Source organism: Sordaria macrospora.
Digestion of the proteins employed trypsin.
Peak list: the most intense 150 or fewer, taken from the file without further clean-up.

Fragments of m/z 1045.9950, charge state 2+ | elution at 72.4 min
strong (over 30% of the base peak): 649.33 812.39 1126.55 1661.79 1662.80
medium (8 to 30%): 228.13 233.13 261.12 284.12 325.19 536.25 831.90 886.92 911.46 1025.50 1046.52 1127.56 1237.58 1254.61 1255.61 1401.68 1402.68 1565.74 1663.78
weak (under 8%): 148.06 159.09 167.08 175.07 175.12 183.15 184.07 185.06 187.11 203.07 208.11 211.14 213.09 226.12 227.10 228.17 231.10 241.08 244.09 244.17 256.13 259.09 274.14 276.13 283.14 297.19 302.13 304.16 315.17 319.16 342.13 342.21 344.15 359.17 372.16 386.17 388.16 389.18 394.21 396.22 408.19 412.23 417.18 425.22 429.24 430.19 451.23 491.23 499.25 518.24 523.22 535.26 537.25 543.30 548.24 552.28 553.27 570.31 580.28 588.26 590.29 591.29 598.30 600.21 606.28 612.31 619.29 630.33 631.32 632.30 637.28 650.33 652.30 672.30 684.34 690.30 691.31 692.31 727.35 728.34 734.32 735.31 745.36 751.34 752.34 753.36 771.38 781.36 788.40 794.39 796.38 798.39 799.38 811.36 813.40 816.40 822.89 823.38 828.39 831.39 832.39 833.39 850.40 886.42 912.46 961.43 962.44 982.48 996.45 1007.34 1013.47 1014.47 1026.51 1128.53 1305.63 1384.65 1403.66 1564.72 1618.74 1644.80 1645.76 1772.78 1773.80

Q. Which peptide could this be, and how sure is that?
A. DSVQPYFQTNVYPTFER
Chance of being right: 0.99
Other contenders: n/a

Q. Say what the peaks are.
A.
y1 +R 175.12
y2 +E 304.16
y3 +F 451.23
y4 +T 552.28
y5 +P 649.33
y6 +Y 812.39
y7 +V 911.46
y8 +N 1025.50
y9 +T 1126.55
y10 +Q 1254.61
y11 +F 1401.68
y13 +PY 1661.79
b2 +DS 203.07
b3 +V 302.13
b4 +Q 430.19
b6 +PY 690.30
y5-NH3 632.30
y6-H2O 794.39
y10-NH3 1237.58
y10-NH3^2 619.29
y11-NH3 1384.65
y13-NH3^2 822.89
y14-H2O^2 886.42
y14-NH3^2 886.92
b2-H2O 185.06
b3-H2O 284.12
b6-H2O 672.30
a2 175.07
a3 274.14
internal SV 187.11
internal QP 226.12
internal VQ 228.13
internal PY-CO 233.13
internal PY 261.12
internal FQ 276.13
internal SVQ 315.17
internal VQP 325.19
internal QTN 344.15
internal QPY 389.18
internal PYF 408.19
internal FQTN 491.23
internal QPYF 536.25
internal PYFQTN 751.34
internal QPYF 13C 537.25
y5 13C 650.33
internal PYFQTN 13C 752.34
y6 13C 813.40
y7 13C 912.46
y8 13C 1026.51
y9 13C 1127.56
y10 13C 1255.61
y11 13C 1402.68
y13 13C 1662.80

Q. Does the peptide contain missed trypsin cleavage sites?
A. No missed cleavages.

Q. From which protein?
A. Uncharacterized protein (SMACR_05922, A0A8S9A0C2), residues 246 to 262.

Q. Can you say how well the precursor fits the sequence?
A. Taking 1045.9945 as the calculated m/z, the error equals +0.4 ppm.

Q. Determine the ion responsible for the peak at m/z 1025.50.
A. m/z 1025.50 is identified as y8, representing the last 8 residues (NVYPTFER), charge 1+.